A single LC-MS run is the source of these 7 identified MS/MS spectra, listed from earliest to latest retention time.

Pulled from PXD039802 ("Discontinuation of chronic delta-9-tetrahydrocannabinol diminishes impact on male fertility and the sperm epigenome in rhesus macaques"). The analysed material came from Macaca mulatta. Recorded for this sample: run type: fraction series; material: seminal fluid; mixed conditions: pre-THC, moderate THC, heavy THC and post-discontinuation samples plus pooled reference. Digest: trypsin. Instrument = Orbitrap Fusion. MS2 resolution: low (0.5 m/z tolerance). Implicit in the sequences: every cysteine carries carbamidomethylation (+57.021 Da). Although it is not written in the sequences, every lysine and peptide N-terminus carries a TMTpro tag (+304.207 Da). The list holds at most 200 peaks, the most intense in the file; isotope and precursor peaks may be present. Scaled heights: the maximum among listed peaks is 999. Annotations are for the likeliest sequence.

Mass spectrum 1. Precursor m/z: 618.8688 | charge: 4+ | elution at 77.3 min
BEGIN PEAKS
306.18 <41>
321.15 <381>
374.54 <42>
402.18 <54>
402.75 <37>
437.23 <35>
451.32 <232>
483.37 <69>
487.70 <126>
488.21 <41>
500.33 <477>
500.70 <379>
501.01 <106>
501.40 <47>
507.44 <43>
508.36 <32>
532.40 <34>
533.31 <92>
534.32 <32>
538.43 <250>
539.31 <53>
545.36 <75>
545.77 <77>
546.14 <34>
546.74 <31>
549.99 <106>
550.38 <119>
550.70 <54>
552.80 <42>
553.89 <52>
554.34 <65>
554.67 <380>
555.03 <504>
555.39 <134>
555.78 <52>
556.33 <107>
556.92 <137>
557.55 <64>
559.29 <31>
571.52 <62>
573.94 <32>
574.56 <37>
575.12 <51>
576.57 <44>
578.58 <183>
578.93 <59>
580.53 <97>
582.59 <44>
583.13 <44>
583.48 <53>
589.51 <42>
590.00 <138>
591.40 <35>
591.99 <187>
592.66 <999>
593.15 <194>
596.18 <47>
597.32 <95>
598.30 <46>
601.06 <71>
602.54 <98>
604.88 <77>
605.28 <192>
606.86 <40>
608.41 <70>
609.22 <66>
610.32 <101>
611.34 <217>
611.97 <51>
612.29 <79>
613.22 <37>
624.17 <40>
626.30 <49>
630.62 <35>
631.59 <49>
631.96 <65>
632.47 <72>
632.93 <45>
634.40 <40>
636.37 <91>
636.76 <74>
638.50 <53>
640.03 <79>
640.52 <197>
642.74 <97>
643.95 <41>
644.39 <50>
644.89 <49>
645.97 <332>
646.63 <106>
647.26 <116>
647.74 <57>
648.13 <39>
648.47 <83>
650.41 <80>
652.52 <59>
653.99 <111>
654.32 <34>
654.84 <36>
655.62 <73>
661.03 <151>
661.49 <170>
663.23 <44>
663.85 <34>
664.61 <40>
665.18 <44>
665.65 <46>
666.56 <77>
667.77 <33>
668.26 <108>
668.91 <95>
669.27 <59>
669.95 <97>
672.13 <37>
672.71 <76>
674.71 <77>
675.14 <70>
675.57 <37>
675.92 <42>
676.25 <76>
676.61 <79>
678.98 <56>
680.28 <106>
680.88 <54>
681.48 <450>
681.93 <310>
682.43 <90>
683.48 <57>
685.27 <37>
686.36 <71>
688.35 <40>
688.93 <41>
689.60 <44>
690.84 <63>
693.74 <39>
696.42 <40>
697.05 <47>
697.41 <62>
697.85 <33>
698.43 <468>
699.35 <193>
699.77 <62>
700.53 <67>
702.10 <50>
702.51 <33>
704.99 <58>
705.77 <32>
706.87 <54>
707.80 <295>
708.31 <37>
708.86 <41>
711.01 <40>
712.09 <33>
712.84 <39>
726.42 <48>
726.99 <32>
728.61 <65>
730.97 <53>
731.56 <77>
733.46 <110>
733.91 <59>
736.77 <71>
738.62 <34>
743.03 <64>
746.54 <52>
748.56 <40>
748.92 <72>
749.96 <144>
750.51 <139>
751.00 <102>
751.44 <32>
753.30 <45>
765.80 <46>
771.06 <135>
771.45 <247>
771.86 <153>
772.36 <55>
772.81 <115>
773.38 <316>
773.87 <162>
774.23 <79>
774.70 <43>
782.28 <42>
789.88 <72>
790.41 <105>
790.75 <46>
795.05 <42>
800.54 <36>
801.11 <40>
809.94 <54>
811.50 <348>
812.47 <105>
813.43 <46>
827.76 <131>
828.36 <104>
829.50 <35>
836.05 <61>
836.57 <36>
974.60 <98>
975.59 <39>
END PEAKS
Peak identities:
m/z 451.32: y1
m/z 538.43: y2
m/z 698.43: y3
m/z 811.50: y4
m/z 974.60: y5
m/z 533.31: b2
m/z 681.48: b7²⁺
m/z 749.96: b8²⁺
m/z 500.33: b8³⁺
m/z 555.03: b9³⁺
m/z 592.66: b10³⁺
m/z 645.97: b11³⁺
m/z 534.32: b2+i
m/z 539.31: y2+i
m/z 699.35: y3+i
m/z 812.47: y4+i
m/z 975.59: y5+i
Possible peptides:
1) LDKPTVVHYLCSK | 0.99

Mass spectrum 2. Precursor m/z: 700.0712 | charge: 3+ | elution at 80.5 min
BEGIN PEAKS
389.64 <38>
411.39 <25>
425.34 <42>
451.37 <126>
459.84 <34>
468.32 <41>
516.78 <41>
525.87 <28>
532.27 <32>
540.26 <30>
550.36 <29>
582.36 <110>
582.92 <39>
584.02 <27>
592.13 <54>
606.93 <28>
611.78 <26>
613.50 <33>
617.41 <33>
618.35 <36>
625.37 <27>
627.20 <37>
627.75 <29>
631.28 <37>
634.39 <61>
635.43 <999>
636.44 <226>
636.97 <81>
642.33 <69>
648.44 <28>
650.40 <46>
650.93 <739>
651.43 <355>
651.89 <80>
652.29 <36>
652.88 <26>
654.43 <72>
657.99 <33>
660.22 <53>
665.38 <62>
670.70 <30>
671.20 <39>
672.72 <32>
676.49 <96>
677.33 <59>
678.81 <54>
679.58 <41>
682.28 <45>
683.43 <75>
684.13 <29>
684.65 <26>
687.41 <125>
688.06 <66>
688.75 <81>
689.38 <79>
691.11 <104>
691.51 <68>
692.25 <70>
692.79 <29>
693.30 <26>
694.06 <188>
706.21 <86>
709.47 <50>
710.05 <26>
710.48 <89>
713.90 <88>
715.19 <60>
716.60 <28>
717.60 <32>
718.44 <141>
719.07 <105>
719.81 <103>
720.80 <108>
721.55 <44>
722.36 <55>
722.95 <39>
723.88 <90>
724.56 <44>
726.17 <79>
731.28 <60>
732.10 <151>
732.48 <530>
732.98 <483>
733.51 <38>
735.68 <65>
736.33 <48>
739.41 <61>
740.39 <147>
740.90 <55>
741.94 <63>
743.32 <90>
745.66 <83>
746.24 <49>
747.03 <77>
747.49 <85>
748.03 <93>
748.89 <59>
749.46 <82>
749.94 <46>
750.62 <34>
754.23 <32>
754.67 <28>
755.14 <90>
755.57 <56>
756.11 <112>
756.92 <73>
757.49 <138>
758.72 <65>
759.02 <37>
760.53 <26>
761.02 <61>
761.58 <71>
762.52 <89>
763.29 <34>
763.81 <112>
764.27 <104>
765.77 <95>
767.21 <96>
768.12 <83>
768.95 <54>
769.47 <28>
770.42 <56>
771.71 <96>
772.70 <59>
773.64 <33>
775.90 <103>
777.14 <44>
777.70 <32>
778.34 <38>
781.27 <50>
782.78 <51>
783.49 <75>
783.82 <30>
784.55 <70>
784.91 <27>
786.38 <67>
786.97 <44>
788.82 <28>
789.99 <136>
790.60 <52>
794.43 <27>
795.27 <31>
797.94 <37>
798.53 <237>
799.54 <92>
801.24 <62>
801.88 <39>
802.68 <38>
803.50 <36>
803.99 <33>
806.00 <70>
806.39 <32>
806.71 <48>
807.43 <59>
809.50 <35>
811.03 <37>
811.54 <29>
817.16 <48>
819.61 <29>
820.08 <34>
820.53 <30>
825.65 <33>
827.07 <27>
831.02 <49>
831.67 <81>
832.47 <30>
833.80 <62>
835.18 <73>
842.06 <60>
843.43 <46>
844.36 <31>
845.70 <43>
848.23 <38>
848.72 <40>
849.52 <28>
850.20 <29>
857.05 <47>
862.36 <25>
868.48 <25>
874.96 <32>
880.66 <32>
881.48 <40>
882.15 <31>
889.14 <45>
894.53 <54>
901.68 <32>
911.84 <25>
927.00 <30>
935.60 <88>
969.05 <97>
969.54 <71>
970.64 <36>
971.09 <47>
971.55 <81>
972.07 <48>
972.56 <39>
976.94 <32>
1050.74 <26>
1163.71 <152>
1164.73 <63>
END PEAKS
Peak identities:
m/z 451.37: y1
m/z 635.43: y3
m/z 798.53: y4
m/z 935.60: y5
m/z 665.38: b3
m/z 1163.71: b8
m/z 650.93: b9²⁺
m/z 732.48: b10²⁺
m/z 636.44: y3+i
m/z 799.54: y4+i
m/z 1164.73: b8+i
Possible peptides:
1) VNFLASNIHYPSK | 0.95

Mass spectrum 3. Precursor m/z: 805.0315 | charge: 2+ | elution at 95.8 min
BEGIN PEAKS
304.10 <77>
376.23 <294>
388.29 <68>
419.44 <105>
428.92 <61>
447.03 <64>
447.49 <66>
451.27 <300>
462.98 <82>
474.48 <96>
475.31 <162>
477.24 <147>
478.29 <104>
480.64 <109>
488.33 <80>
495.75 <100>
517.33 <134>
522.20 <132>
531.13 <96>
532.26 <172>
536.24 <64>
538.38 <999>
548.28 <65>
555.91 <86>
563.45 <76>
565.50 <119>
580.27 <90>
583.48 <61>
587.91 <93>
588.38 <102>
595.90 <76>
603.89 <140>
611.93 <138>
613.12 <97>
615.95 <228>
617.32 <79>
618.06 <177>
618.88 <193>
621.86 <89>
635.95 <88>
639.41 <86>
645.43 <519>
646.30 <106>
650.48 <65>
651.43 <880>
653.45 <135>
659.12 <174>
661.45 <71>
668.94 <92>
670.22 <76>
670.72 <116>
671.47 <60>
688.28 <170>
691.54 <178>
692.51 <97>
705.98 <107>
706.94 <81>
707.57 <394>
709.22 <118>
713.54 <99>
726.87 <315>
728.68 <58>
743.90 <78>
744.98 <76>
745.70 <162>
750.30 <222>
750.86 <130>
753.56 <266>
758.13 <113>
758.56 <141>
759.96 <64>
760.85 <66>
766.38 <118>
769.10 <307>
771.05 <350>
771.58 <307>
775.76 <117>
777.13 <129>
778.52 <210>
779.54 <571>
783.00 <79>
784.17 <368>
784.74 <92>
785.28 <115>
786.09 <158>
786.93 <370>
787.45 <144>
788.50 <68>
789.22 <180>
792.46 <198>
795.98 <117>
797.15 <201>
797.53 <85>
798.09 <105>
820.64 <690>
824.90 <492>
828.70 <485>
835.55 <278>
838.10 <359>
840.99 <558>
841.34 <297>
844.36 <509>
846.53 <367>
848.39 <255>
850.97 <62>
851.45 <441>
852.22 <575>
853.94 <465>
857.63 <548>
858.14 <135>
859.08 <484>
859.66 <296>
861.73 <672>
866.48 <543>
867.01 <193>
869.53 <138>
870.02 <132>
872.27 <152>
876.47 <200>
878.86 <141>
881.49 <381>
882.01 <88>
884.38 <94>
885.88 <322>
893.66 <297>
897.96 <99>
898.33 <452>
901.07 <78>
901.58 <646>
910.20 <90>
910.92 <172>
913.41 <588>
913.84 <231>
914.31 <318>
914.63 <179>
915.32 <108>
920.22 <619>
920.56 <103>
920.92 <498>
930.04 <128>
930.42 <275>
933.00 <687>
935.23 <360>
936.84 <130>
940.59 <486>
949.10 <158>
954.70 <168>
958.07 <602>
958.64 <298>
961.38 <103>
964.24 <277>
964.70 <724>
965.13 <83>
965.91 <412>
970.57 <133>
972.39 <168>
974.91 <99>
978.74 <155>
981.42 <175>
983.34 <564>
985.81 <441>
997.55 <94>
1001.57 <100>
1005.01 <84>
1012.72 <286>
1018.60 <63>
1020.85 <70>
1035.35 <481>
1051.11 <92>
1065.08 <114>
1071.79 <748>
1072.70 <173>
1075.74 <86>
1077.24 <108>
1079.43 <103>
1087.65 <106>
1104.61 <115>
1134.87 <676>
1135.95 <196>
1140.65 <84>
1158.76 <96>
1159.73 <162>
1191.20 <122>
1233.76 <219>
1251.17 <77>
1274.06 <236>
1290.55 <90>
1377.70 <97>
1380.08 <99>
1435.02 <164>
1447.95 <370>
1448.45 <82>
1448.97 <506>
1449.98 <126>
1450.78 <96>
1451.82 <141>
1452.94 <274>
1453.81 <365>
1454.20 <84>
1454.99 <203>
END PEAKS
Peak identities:
m/z 451.27: y1
m/z 538.38: y2
m/z 651.43: y3
m/z 851.45: y5
m/z 964.70: y6
m/z 1134.87: y8
m/z 1233.76: y9
m/z 376.23: b1
m/z 475.31: b2
m/z 645.43: b4
m/z 758.56: b5
m/z 859.66: b6
m/z 958.64: b7
m/z 1071.79: b8
m/z 1158.76: b9
m/z 447.49: a2
m/z 795.98: parent-H2O²⁺
m/z 646.30: b4+i
m/z 1072.70: b8+i
m/z 1135.95: y8+i
Possible peptides:
1) AVGLLTVISK | 0.99

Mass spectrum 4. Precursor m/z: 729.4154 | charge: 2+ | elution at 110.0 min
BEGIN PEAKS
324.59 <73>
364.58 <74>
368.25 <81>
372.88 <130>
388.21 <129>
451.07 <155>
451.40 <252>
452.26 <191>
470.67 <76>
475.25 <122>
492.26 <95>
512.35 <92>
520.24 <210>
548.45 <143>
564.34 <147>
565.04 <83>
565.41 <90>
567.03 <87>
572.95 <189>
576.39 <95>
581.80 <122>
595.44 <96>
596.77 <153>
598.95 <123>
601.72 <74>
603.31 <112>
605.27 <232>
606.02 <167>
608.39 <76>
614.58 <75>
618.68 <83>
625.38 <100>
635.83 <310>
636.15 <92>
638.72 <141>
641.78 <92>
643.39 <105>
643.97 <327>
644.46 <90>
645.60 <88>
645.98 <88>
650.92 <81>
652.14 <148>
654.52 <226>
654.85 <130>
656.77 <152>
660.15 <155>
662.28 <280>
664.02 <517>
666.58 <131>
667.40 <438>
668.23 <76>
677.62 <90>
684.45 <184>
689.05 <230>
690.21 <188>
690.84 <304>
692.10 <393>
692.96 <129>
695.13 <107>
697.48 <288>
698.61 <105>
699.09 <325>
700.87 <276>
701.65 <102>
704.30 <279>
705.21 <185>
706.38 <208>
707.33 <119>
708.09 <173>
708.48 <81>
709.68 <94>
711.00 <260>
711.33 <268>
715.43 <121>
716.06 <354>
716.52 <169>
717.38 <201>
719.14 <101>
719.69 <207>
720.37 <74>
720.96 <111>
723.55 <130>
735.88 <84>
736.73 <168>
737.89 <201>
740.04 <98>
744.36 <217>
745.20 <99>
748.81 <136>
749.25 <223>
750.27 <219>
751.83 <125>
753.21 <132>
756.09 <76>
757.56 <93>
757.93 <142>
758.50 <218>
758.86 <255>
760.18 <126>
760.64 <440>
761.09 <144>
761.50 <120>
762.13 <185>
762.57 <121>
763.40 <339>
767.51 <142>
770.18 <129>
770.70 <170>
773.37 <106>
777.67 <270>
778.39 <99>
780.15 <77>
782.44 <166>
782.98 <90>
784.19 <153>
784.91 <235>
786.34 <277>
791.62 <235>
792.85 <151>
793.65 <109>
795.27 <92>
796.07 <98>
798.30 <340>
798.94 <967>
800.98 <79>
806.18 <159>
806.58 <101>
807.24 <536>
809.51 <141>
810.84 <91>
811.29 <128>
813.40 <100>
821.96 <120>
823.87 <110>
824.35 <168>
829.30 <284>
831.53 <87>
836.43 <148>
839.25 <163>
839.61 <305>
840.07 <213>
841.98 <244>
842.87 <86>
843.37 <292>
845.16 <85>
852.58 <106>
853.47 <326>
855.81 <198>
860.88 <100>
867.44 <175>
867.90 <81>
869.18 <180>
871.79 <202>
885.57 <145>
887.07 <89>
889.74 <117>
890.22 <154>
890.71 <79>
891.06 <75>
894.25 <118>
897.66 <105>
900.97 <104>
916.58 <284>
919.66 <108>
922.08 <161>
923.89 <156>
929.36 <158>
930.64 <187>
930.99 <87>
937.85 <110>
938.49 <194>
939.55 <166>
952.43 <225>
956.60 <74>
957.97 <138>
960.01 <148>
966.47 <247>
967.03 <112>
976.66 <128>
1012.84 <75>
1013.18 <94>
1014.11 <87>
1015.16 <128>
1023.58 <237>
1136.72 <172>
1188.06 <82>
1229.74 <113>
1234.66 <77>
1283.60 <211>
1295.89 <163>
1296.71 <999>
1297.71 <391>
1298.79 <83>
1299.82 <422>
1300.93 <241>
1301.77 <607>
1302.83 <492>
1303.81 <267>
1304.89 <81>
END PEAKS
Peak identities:
m/z 605.27: y5
m/z 938.49: y7
m/z 520.24: b2
m/z 667.40: b3
m/z 853.47: b4
m/z 966.47: b5
m/z 1023.58: b6
m/z 1136.72: b7
m/z 492.26: y4 or a2
m/z 668.23: b3+i
Possible peptides:
1) TNFWIGLFR | 0.90

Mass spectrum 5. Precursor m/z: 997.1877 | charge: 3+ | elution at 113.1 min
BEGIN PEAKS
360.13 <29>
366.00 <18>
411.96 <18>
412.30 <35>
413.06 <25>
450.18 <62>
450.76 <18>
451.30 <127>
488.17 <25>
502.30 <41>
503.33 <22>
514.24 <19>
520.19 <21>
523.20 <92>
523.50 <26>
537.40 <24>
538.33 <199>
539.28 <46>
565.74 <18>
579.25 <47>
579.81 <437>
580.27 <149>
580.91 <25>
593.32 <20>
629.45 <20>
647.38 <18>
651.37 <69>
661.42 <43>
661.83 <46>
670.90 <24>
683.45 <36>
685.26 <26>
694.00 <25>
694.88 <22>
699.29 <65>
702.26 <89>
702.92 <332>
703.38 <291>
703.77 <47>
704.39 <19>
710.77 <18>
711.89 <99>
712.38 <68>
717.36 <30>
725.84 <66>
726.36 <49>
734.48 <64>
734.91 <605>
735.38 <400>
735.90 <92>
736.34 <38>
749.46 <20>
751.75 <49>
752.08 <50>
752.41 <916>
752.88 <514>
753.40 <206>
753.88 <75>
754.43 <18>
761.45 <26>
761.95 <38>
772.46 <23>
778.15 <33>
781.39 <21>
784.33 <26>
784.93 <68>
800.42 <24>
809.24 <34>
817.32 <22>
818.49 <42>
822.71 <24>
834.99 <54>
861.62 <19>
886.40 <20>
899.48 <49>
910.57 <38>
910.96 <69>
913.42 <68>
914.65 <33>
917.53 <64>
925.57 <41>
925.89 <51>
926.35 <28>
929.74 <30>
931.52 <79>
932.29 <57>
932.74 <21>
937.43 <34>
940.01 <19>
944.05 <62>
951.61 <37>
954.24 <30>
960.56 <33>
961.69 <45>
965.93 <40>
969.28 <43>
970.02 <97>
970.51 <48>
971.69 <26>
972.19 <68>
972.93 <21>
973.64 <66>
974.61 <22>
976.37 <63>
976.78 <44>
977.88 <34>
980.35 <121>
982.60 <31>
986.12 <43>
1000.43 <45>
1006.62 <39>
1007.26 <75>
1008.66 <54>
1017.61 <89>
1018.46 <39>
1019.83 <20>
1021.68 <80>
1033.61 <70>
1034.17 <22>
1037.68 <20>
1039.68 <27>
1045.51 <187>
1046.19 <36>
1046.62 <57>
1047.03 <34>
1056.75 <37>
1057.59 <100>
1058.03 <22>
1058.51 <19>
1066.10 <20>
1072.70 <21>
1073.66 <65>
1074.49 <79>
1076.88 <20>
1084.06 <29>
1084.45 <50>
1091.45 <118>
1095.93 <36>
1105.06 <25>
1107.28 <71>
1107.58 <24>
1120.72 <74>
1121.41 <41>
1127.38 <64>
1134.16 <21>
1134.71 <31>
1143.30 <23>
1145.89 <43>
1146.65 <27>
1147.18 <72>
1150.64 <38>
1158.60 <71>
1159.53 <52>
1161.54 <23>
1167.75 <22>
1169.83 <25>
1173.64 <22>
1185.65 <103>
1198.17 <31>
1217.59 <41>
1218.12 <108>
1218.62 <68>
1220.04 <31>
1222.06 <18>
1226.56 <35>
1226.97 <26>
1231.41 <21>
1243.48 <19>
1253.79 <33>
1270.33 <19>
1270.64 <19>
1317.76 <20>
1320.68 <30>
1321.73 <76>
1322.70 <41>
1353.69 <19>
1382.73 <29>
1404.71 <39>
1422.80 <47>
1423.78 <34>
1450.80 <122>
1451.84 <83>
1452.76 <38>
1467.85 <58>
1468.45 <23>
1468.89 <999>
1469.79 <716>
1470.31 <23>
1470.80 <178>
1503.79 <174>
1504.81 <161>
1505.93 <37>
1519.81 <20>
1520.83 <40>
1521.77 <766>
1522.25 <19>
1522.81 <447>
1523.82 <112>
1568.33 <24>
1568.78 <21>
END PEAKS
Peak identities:
m/z 451.30: y1
m/z 538.33: y2
m/z 651.37: y3
m/z 752.41: y4
m/z 1057.59: y7
m/z 1185.65: y8
m/z 1468.89: y10
m/z 734.91: y10²⁺
m/z 683.45: b3
m/z 917.53: b5
m/z 1045.51: b6
m/z 1158.60: b7
m/z 579.81: b7²⁺
m/z 1321.73: b8
m/z 1422.80: b9
m/z 711.89: b9²⁺
m/z 1521.77: b10
m/z 1450.80: y10-H2O
m/z 1503.79: b10-H2O
m/z 1017.61: a6
m/z 523.20: b2 or b6²⁺
m/z 539.28: y2+i
m/z 1159.53: b7+i
m/z 1322.70: b8+i
m/z 1423.78: b9+i
m/z 1451.84: y10-H2O+i
m/z 1469.79: y10+i
m/z 1504.81: b10-H2O+i
Possible peptides:
1) AFCSFQIYTVPWQGTM(ox)TLSK | 0.99

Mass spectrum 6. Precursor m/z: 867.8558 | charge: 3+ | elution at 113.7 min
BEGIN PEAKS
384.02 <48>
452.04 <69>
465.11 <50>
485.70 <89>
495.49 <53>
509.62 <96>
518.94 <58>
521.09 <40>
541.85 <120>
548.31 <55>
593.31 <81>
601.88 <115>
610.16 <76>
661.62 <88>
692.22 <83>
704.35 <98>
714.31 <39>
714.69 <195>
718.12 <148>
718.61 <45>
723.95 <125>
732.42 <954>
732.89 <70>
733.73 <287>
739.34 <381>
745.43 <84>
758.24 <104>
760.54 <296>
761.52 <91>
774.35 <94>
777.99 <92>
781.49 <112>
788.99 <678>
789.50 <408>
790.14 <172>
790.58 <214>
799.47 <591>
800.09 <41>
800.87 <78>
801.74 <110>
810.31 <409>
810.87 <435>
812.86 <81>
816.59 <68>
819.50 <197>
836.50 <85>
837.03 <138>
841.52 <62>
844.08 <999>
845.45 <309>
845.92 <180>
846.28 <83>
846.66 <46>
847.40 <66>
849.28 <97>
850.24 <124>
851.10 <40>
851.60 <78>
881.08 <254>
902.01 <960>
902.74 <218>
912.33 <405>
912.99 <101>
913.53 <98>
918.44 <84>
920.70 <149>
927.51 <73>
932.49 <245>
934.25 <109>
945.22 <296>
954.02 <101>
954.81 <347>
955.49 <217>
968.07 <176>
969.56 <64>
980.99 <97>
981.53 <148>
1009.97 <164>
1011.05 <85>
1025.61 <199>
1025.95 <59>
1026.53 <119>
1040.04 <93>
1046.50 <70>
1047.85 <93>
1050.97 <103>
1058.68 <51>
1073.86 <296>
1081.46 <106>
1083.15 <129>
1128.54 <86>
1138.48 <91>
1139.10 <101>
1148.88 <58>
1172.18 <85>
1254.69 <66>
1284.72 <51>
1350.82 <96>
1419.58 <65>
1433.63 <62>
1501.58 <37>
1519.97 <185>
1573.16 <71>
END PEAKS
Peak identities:
m/z 799.47: y8
m/z 912.33: y9
m/z 1025.61: y10
m/z 1519.97: y15
m/z 760.54: y15²⁺
m/z 969.56: b6
m/z 541.85: b7²⁺
m/z 1350.82: b10
m/z 732.42: b11²⁺
m/z 788.99: b12²⁺
m/z 845.45: b13²⁺
m/z 902.01: b14²⁺
m/z 781.49: y8-H2O
m/z 836.50: b5-H2O or b13-H2O²⁺
Possible peptides:
1) HVSILDLPGNILIIPQATLGGR | 0.90

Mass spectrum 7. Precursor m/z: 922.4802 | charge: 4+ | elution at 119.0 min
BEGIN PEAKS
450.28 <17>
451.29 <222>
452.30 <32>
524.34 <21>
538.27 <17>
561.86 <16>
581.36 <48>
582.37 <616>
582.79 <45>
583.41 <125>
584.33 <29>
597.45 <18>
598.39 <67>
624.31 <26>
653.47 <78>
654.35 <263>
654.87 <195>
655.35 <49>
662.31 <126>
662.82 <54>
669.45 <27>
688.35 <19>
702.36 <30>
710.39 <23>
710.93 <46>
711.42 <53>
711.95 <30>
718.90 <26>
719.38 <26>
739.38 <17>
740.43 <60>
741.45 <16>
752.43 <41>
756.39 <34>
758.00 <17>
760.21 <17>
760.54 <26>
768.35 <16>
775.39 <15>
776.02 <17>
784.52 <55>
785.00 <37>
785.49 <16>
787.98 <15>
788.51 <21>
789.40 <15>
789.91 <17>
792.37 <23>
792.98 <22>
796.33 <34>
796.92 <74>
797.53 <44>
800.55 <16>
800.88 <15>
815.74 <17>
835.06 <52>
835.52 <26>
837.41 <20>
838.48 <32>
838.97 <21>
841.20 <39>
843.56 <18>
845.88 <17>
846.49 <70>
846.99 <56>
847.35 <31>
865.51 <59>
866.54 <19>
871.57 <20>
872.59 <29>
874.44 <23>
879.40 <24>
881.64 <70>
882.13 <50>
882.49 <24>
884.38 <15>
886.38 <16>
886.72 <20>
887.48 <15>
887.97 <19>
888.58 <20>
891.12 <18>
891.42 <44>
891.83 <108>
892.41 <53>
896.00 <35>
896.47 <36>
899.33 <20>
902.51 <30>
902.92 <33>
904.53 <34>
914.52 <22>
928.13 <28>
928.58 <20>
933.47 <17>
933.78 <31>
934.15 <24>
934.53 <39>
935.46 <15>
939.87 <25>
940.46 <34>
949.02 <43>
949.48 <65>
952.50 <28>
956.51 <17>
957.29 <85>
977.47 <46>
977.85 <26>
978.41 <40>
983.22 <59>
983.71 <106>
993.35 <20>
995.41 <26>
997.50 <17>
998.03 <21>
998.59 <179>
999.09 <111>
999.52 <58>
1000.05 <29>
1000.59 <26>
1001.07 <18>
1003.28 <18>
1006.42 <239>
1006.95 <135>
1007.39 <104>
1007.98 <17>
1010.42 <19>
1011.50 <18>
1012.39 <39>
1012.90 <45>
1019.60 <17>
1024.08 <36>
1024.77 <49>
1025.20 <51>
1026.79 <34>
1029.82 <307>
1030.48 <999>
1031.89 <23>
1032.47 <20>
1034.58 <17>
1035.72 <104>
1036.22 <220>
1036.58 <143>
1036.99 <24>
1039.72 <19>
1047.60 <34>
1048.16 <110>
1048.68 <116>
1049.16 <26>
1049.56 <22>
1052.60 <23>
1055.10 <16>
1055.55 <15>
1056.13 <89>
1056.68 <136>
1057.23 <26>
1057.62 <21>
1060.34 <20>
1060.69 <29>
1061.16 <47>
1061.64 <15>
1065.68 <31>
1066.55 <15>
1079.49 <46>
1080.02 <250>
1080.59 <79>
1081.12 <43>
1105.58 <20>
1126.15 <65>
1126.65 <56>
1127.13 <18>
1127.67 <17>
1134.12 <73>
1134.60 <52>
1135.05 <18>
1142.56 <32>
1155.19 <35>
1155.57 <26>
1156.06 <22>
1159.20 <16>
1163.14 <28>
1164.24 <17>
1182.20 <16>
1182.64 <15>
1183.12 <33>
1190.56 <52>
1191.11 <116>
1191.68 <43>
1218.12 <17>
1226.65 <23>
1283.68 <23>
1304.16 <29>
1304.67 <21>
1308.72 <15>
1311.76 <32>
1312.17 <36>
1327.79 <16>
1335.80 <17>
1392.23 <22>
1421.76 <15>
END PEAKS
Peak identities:
m/z 451.29: y1
m/z 582.37: y2
m/z 653.47: y3
m/z 740.43: y4
m/z 624.31: b3
m/z 752.43: b4
m/z 865.51: b5
m/z 1065.68: b7
m/z 654.35: b10²⁺
m/z 998.59: b16²⁺
m/z 1048.16: b17²⁺
m/z 452.30: y1+i
m/z 741.45: y4+i
m/z 866.54: b5+i
m/z 1066.55: b7+i
Possible peptides:
1) DGFQLSLGNALFTDLVVDVQDTFM(ox)SAMK | 0.98